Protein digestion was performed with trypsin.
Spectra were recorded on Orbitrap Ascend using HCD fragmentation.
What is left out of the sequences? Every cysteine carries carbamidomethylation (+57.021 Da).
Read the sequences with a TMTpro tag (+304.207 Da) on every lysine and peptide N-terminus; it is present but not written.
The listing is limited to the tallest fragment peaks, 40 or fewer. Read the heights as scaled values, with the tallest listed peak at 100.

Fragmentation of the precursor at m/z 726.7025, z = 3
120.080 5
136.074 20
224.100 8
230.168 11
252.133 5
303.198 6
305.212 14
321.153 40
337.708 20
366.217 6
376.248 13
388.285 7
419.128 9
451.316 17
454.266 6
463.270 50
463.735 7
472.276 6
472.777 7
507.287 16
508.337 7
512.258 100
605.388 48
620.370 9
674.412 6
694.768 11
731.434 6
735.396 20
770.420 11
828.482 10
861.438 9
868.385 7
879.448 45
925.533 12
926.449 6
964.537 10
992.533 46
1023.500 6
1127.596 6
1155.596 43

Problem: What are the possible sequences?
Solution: AMLDSGIYPPGS[Phospho]PGK [near certain]

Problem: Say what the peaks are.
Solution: [(451.32, "y(1)"), (508.34, "y(2)"), (605.39, "y(3)"), (303.20, "y(3)++"), (926.45, "y(6)"), (463.74, "y(6)++"), (1023.50, "y(7)"), (512.26, "y(7)++"), (376.25, "b(1)"), (507.29, "b(2)"), (620.37, "b(3)"), (735.40, "b(4)"), (879.45, "b(6)"), (992.53, "b(7)"), (1155.60, "b(8)"), (674.41, "y(4)-H3PO4"), (337.71, "y(4)-H3PO4++"), (731.43, "y(5)-H3PO4"), (366.22, "y(5)-H3PO4++"), (828.48, "y(6)-H3PO4"), (925.53, "y(7)-H3PO4"), (463.27, "y(7)-H3PO4++"), (861.44, "b(6)-H2O"), (964.54, "a(7)"), (1127.60, "a(8)"), (252.13, "int. PPG"), (419.13, "int. PPGS[Phospho]"), (136.07, "imm Y"), (305.21, "whole tag")]

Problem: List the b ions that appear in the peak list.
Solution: b1, b2, b3, b4, b6, b7 and b8.

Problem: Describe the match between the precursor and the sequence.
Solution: The theoretical value, m/z 726.7102, yields a relative error of -10.6 ppm.

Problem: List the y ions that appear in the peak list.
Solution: y1, y2, y3, y6 and y7.

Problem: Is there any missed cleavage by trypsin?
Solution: Zero missed sites.